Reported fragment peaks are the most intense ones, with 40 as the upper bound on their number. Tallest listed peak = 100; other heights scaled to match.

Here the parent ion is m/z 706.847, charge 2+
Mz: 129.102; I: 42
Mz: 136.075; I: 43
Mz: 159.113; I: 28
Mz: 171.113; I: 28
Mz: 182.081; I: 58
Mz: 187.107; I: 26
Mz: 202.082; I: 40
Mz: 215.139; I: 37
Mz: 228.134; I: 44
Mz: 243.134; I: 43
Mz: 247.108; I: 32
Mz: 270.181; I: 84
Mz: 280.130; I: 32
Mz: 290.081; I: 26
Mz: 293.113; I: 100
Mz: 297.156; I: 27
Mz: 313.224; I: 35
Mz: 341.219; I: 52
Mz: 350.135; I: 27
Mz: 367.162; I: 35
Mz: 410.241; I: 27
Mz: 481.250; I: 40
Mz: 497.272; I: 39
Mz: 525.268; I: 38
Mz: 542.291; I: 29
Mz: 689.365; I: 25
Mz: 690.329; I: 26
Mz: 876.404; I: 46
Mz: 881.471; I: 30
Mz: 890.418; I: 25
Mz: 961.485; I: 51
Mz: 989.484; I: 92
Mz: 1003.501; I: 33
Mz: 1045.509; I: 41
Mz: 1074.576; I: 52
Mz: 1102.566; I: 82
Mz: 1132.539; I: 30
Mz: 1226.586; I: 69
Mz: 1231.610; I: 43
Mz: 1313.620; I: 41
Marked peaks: 182.081 y(1) +Y, 881.471 y(7), 1226.586 y(10) +GC[Carbamidomethyl]Q, 1313.620 y(11) +S, 187.107 b(2) +VS, 876.404 b(8), 989.484 b(9) +I, 1102.566 b(10) +L, 1231.610 b(11) +E, 293.113 y(2)-18, 159.113 a(2), 961.485 a(9), 1074.576 a(10), 136.075 immonium Y
Peptide: VSGC[Carbamidomethyl]QTRSILEY - 0.99
Modified residues: carbamidomethylation on C4 | Theoretical neutral mass: 1411.6766 Da | Share of listed intensity explained: 45% | Cleavages seen: 7 of 11 | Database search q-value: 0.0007 | From protein: Leucine-rich repeat-containing protein 47 (LRRC47, Q8N1G4) | Residues: 246-257 | Taxon: Homo sapiens | Observed mass: 1411.679 Da | Termini: one end was not made by the enzyme

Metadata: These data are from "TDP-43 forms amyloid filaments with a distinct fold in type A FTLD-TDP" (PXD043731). Source species: Homo sapiens. The digest was prepared with chymotrypsin. Fragmentation was carried out by HCD, with Orbitrap Eclipse as the instrument.